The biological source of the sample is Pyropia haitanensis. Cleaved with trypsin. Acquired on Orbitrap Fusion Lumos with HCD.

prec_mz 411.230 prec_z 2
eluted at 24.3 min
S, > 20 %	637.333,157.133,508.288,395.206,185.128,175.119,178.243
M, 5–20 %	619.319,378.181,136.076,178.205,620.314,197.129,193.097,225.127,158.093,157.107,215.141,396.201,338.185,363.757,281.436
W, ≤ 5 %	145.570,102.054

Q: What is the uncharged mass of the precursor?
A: A neutral mass of 820.445 Da follows from (m/z − 1.00728) × 2.

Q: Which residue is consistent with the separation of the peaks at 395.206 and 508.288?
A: gap=113.082; residue=leucine or isoleucine (L/I); residue mass=113.084

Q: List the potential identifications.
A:
- ALELGYR, confident

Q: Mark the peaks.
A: 102.05 imm E, 136.08 imm Y, 157.13 a2+, 158.09 y1-NH3+, 175.12 y1+, 185.13 b2+, 338.19 y2+, 378.18 y3-NH3+, 395.21 y3+, 508.29 y4+, 619.32 y5-H2O+, 620.31 y5-NH3+, 637.33 y5+

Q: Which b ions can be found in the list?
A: b2.

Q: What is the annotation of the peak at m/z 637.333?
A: What appears at m/z 637.333 is y5+, namely the last 5 residues (ELGYR), charge 1+.